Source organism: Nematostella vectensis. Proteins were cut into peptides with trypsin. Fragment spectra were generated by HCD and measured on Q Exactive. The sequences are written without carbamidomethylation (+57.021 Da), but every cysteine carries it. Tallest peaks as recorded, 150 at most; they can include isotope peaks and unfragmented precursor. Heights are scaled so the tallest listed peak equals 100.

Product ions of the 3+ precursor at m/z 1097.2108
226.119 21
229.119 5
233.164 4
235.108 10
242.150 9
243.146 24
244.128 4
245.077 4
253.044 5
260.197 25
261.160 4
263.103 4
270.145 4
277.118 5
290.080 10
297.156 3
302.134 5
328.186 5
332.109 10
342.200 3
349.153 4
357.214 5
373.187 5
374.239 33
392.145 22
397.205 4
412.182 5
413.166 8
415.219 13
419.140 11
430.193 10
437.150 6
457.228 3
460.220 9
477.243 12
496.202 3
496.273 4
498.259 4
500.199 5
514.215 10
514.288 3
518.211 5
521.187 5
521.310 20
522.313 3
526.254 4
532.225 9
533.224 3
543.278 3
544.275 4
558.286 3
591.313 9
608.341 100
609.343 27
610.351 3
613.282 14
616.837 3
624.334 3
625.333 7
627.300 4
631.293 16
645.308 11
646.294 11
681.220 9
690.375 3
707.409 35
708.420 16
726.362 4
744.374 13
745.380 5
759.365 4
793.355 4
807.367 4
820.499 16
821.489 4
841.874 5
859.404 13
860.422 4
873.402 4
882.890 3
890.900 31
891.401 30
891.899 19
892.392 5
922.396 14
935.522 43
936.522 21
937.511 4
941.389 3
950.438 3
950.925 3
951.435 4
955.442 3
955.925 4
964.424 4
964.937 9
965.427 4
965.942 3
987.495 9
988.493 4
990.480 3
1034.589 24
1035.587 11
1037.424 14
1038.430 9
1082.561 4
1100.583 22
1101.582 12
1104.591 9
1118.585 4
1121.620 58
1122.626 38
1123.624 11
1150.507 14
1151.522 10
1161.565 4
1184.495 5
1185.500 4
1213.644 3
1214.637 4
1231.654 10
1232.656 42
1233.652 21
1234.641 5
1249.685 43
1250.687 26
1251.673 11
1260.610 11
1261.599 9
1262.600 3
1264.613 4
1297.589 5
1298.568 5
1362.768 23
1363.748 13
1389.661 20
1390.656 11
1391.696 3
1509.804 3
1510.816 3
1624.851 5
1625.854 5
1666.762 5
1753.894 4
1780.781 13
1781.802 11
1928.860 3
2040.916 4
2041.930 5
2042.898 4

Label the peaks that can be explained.
  608.341 y5
  1121.620 y10
  935.522 y8
  1249.685 y11
  1232.656 y11-NH3
  1122.626 y10 iso1
  707.409 y6
  374.239 y3
  890.900 b15++
  891.401 b15++ iso1
  609.343 y5 iso1
  1250.687 y11 iso1
  260.197 y2
  1034.589 y9
  243.146 internal NK
  1362.768 y12
  392.145 internal FED
  1100.583 b10
  936.522 y8 iso1
  1233.652 y11-NH3 iso1
  1389.661 b12
  521.310 y4
  891.899 b15++ iso2
  631.293 b6
  820.499 y7
  613.282 b6-H2O
  1780.781 b15
  744.374 b7
  415.219 internal SVDI
  859.404 b8
  1101.582 b10 iso1
  477.243 internal SFNK
  1390.656 b12 iso1
  1260.610 b11
  1035.587 y9 iso1
  1123.624 y10 iso2
  419.140 internal STDD
  1231.654 y11-H2O
  430.193 internal QSVD
  235.108 internal SF
  332.109 internal TDD
  290.080 internal CE
  987.495 b9
  242.150 internal IQ
  591.313 y5-NH3
  1104.591 y10-NH3
  625.333 y11++
  437.150 internal CEF
  1625.854 y14 iso1
  357.214 y3-NH3
  328.186 internal VDI
  229.119 internal DL
  277.118 internal EF
  2041.930 b17 iso1
  518.211 b5
  745.380 b7 iso1
  500.199 b5-H2O
  521.187 internal EFED
  1624.851 y14
  302.134 internal SVD
  988.493 b9 iso1
  1753.894 y15
  1264.613 y21-H2O++
  726.362 b7-H2O
  2040.916 b17
  244.128 internal DK
  1082.561 b10-H2O
  270.145 b3-H2O
  349.153 internal SFN
  955.925 b16-NH3++
  964.424 b16++
  261.160 y4++
  245.077 internal ED
  263.103 internal DF
  457.228 internal DDLI
  1510.816 y13 iso1
  690.375 y6-NH3
  1509.804 y13
  610.351 y5 iso2
  955.442 b16-H2O++
  616.837 y11-NH3++
  522.313 y4 iso1
  342.200 internal DLI

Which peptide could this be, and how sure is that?
VSTDDLIDKLCEFEDFIQSVDIVSFNKI [99%]

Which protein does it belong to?
Elongation factor 1-delta (NEMVEDRAFT_v1g219557, A7SYL3), residues 237 to 264.

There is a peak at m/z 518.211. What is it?
The peak at m/z 518.211 is b5: the first 5 residues (VSTDD), charge 1+.

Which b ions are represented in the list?
b5, b6, b7, b8, b9, b10, b11, b12, b15, b16 and b17.

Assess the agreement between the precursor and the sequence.
The error is -0.2 ppm relative to the theoretical m/z of 1097.2110.